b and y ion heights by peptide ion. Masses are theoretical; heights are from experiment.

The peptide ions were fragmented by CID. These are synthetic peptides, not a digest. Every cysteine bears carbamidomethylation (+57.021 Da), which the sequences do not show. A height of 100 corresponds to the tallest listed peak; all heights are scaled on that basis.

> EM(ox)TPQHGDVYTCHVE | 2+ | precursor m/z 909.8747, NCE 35
    277.085 : 1 "b2"
    378.133 : 2 "b3"
    384.188 : 7 "y3"
    399.166 : 3 "b7(2+)"
    454.203 : 1 "y7(2+)"
    475.186 : 1 "b4"
    544.218 : 18 "y4"
    603.244 : 2 "b5"
    608.756 : 3 "y10(2+)"
    638.269 : 2 "b11(2+)"
    645.266 : 13 "y5"
    718.284 : 4 "b12(2+)"
    721.312 : 29 "y12(2+)"
    740.303 : 8 "b6"
    771.836 : 23 "y13(2+)"
    786.814 : 29 "b13(2+)"
    797.325 : 4 "b7"
    808.329 : 21 "y6"
    836.348 : 100 "b14(2+)"
    845.353 : 29 "y14(2+)"
    1011.420 : 10 "b9"
    1022.425 : 4 "y8"
    1079.446 : 19 "y9"
    1174.483 : 10 "b10"
    1216.505 : 13 "y10"
    1275.531 : 5 "b11"
    1344.564 : 3 "y11"
    1435.562 : 7 "b12"
    1441.616 : 10 "y12"

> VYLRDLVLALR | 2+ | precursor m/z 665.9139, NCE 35
    263.139 : 13 "b2"
    286.200 : 1 "y5(2+)"
    288.203 : 15 "y2"
    324.179 : 2 "b5(2+)"
    342.742 : 5 "y6(2+)"
    359.240 : 18 "y3"
    376.223 : 7 "b3"
    380.721 : 2 "b6(2+)"
    400.255 : 7 "y7(2+)"
    430.255 : 11 "b7(2+)"
    472.324 : 42 "y4"
    478.306 : 12 "y8(2+)"
    486.797 : 9 "b8(2+)"
    522.316 : 12 "b9(2+)"
    532.324 : 32 "b4"
    534.848 : 30 "y9(2+)"
    571.393 : 56 "y5"
    578.858 : 13 "b10(2+)"
    616.380 : 19 "y10(2+)"
    647.351 : 97 "b5"
    684.477 : 100 "y6"
    760.435 : 16 "b6"
    799.504 : 89 "y7"
    859.504 : 42 "b7"
    955.605 : 7 "y8"
    972.588 : 49 "b8"
    1043.625 : 76 "b9"
    1156.709 : 83 "b10"

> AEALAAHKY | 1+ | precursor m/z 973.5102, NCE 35
    310.176 : 2 "y2"
    447.235 : 13 "y3"
    456.245 : 2 "b5"
    518.272 : 6 "y4"
    527.282 : 5 "b6"
    589.309 : 5 "y5"
    664.341 : 58 "b7"
    702.393 : 5 "y6"
    773.430 : 18 "y7"
    792.436 : 100 "b8"

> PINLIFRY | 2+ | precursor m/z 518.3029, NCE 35
    182.081 : 4 "y1"
    211.144 : 21 "b2"
    325.187 : 24 "b3"
    338.182 : 9 "y2"
    413.235 : 1 "y6(2+)"
    427.766 : 51 "b7(2+)"
    438.271 : 30 "b4"
    469.777 : 1 "y7(2+)"
    485.251 : 46 "y3"
    551.355 : 14 "b5"
    598.335 : 47 "y4"
    698.424 : 4 "b6"
    711.419 : 21 "y5"
    825.462 : 100 "y6"
    854.525 : 7 "b7"
    938.546 : 6 "y7"

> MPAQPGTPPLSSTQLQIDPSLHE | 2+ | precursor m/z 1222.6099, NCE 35
    398.203 : 1 "y3"
    428.196 : 10 "b4"
    485.235 : 1 "y4"
    582.288 : 75 "y5"
    683.318 : 18 "b7"
    684.344 : 6 "y12(2+)"
    697.315 : 16 "y6"
    810.399 : 7 "y7"
    881.455 : 27 "y16(2+)"
    938.458 : 9 "y8"
    960.489 : 1 "y18(2+)"
    990.508 : 6 "b10"
    1009.015 : 100 "y19(2+)"
    1051.542 : 12 "y9"
    1073.045 : 10 "y20(2+)"
    1077.540 : 3 "b11"
    1108.563 : 6 "y21(2+)"
    1149.083 : 8 "b22(2+)"
    1157.090 : 7 "y22(2+)"
    1164.572 : 4 "b12"
    1179.600 : 4 "y10"
    1265.620 : 2 "b13"
    1280.648 : 5 "y11"
    1367.680 : 7 "y12"
    1393.678 : 5 "b14"
    1454.712 : 10 "y13"
    1506.762 : 7 "b15"
    1567.796 : 2 "y14"
    1634.821 : 6 "b16"
    1664.849 : 5 "y15"
    1747.905 : 11 "b17"
    1761.902 : 77 "y16"
    1862.949 : 39 "y17"
    1919.971 : 2 "y18"

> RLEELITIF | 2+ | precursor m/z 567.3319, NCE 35
    166.086 : 6 "y1"
    279.170 : 8 "y2"
    380.218 : 22 "y3"
    428.250 : 17 "b7(2+)"
    484.792 : 100 "b8(2+)"
    493.302 : 6 "y4"
    641.362 : 6 "b5"
    754.446 : 44 "b6"
    855.493 : 33 "b7"
    968.578 : 28 "b8"

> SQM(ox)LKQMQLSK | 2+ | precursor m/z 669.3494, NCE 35
    216.098 : 17 "b2"
    234.145 : 30 "y2"
    347.229 : 23 "y3"
    363.133 : 30 "b3"
    475.287 : 17 "y4"
    476.217 : 23 "b4"
    488.286 : 10 "y8(2+)"
    496.239 : 13 "b8(2+)"
    552.781 : 10 "b9(2+)"
    561.804 : 100 "y9(2+)"
    596.297 : 13 "b10(2+)"
    604.312 : 27 "b5"
    606.328 : 70 "y5"
    625.833 : 23 "y10(2+)"
    732.371 : 13 "b6"
    734.387 : 77 "y6"
    862.482 : 63 "y7"
    863.411 : 40 "b7"
    975.566 : 47 "y8"
    991.470 : 27 "b8"
    1104.554 : 40 "b9"
    1122.601 : 30 "y9"
    1191.586 : 27 "b10"

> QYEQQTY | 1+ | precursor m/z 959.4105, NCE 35
    411.187 : 12 "y3"
    421.172 : 14 "b3"
    539.246 : 16 "y4"
    549.230 : 42 "b4"
    668.289 : 9 "y5"
    677.289 : 70 "b5"
    778.337 : 100 "b6"

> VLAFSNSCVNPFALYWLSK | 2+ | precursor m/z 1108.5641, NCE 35
    347.229 : 9 "y3"
    431.265 : 2 "b4"
    518.297 : 2 "b5"
    533.308 : 41 "y4"
    619.832 : 1 "y10(2+)"
    632.340 : 4 "b6"
    696.372 : 59 "y5"
    719.372 : 4 "b7"
    749.382 : 3 "y12(2+)"
    792.898 : 3 "y13(2+)"
    809.456 : 42 "y6"
    849.919 : 4 "y14(2+)"
    879.403 : 6 "b8"
    880.493 : 33 "y7"
    893.435 : 5 "y15(2+)"
    966.969 : 30 "y16(2+)"
    978.471 : 35 "b9"
    1002.488 : 42 "y17(2+)"
    1027.561 : 8 "y8"
    1092.514 : 32 "b10"
    1124.614 : 89 "y9"
    1189.567 : 1 "b11"
    1238.657 : 100 "y10"
    1336.635 : 12 "b12"
    1337.725 : 34 "y11"
    1407.673 : 15 "b13"
    1497.756 : 27 "y12"
    1520.757 : 23 "b14"
    1584.788 : 21 "y13"
    1683.820 : 20 "b15"
    1698.831 : 12 "y14"
    1785.863 : 16 "y15"
    1869.899 : 7 "b16"
    1982.983 : 5 "b17"

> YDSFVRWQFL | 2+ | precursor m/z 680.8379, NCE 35
    279.170 : 61 "y2"
    366.130 : 10 "b3"
    407.229 : 11 "y3"
    498.277 : 1 "y7(2+)"
    513.198 : 5 "b4"
    541.756 : 21 "b8(2+)"
    593.308 : 17 "y4"
    599.306 : 5 "y9(2+)"
    612.266 : 12 "b5"
    615.291 : 100 "b9(2+)"
    749.409 : 32 "y5"
    768.367 : 22 "b6"
    848.478 : 14 "y6"
    954.447 : 13 "b7"
    995.546 : 7 "y7"
    1082.578 : 83 "y8"
    1229.574 : 2 "b9"